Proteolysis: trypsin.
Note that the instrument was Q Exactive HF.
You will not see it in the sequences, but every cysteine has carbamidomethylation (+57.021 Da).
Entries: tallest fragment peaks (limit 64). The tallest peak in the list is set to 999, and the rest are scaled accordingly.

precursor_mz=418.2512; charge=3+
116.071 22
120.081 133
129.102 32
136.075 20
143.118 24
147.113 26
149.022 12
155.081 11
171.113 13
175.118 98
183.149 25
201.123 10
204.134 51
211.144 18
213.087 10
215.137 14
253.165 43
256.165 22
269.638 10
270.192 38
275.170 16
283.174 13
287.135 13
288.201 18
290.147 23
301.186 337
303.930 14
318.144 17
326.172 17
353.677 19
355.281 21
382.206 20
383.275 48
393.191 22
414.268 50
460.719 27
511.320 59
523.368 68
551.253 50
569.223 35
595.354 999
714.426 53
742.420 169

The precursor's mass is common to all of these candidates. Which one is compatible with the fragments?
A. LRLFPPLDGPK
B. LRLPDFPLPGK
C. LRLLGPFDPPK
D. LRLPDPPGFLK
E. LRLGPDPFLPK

Candidate B, LRLPDFPLPGK. Matched b and y ions per candidate: 4 for A, 10 for B, 4 for C, 5 for D and 4 for E.

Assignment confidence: 0.99
Fragment annotation: [(595.354, "b5+"), (301.186, "y3+"), (742.420, "b6+"), (120.081, "immonium F"), (511.320, "y5+"), (714.426, "a6+"), (204.134, "y2+"), (414.268, "y4+"), (383.275, "b3+"), (253.165, "b2-NH3+"), (270.192, "b2+"), (129.102, "y1-H2O+"), (147.113, "y1+"), (183.149, "internal LP-CO"), (256.165, "y5++"), (355.281, "a3+"), (211.144, "internal LP"), (326.172, "internal LPD"), (283.174, "y3-H2O+"), (155.081, "internal PG"), (213.087, "internal PD")]